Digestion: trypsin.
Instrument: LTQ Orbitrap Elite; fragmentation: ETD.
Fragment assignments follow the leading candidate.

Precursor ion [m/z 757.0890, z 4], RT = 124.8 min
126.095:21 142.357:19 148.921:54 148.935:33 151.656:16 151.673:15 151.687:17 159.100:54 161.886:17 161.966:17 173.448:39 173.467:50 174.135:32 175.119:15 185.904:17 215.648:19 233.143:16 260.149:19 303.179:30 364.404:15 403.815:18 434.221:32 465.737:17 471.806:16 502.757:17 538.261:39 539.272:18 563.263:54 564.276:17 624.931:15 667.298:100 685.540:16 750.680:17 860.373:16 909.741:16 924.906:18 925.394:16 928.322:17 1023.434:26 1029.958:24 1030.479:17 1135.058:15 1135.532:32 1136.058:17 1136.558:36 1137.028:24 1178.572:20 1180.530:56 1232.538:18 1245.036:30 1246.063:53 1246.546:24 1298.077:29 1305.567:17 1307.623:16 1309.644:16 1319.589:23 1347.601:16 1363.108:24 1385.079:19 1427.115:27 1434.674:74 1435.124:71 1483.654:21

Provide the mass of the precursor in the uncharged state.
3024.327 Da, obtained as 4 × (m/z − 1.00728).

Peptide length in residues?
A total of 25 residues.

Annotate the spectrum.
175.119 -> y1 +R, 159.100 -> z1 +R, 260.149 -> z2 +T, 538.261 -> z4 +FM, 667.298 -> z5 +E, 1178.572 -> z10, 1307.623 -> z11 +E, 1232.538 -> z21(2+), 1427.115 -> z24(2+) +EME, 174.135 -> c1 +R, 303.179 -> c2 +E, 434.221 -> c3 +M, 563.263 -> c4 +E, 1023.434 -> c8, 860.373 -> c14(2+), 924.906 -> c15(2+) +E, 1029.958 -> c17(2+) +LP, 1137.028 -> c19(2+) +DV, 1180.530 -> c20(2+) +S, 1245.036 -> c21(2+) +E

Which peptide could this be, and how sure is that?
1. REMEQSMNMLNSNHELPDVSEFMTR 99%

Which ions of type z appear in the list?
z1, z2, z4, z5, z10, z11, z21 and z24.

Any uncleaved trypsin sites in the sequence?
1 found, after R1.

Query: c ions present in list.
c1, c2, c3, c4, c8, c14, c15, c17, c19, c20 and c21.